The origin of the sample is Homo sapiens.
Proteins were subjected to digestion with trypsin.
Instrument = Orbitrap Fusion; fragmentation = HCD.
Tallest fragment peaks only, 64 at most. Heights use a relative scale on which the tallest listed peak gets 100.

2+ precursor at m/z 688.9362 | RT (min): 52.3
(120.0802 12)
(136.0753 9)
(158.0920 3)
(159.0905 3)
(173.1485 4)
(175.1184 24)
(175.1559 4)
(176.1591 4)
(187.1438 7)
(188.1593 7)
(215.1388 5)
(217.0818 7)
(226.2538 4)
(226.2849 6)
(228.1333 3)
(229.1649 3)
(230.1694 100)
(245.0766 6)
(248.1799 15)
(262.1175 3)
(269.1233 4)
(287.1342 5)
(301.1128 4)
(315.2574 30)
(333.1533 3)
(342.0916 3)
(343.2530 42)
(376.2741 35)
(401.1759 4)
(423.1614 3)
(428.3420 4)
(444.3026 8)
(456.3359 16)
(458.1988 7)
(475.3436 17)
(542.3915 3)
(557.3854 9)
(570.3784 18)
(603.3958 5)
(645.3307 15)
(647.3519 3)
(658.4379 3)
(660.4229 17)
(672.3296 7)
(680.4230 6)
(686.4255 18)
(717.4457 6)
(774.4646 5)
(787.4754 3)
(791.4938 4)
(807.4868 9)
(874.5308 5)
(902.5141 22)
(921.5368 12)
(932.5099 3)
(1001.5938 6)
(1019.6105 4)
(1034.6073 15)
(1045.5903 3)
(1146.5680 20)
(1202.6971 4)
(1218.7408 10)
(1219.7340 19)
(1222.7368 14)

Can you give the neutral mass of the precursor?
1375.858 Da, i.e. (m/z − 1.00728) × 2.

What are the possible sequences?
[TMT6plex]-ILNFGQVK[TMT6plex]
How sure: very high, 99%

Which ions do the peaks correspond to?
whole tag at 230.1694, b1 at 343.2530, y1 at 376.2741, a1 at 315.2574, b6 at 902.5141, b3 at 570.3784, y4 at 660.4229, y2 at 475.3436, b2 at 456.3359, y7 at 1034.6073, immonium F at 120.0802, y6 at 921.5368, y5 at 807.4868, b7 at 1001.5938, p-17^2 at 680.4230, b4 at 717.4457, y3 at 603.3958, a6 at 874.5308, b5 at 774.4646, a2 at 428.3420, a3 at 542.3915, int FGQ at 333.1533, int NF at 262.1175, int LN at 228.1333